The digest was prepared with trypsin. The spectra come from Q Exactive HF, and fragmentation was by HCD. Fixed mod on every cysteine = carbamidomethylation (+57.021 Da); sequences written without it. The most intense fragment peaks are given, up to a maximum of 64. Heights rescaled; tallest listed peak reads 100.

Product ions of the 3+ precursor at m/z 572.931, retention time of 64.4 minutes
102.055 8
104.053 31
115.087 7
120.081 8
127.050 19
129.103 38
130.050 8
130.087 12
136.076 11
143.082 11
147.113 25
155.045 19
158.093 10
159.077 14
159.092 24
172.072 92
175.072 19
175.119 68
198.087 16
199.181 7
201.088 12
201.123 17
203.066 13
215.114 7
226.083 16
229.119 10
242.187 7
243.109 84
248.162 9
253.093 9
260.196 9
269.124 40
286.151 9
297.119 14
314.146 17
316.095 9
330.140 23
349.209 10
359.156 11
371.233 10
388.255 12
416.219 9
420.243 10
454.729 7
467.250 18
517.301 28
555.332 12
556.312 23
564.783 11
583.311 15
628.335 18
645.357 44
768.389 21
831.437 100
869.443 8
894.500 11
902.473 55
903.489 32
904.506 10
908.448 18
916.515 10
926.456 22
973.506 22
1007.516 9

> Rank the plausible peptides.
1) DSMSAAEVGTGQYATTK [near certain, 99%]

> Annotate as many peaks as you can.
102.055 [Imm-E], 104.053 [Imm-M], 129.103 [y1-H2O], 130.087 [y1-NH3], 136.076 [Imm-Y], 147.113 [y1], 175.072 [a2], 203.066 [b2], 248.162 [y2], 316.095 [b3-H2O], 349.209 [y3], 420.243 [y4], 454.729 [y9-H2O 2+], 583.311 [y5], 768.389 [y7], 869.443 [y8], 908.448 [y9-H2O], 926.456 [y9], 1007.516 [y10-H2O]

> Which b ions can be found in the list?
b2.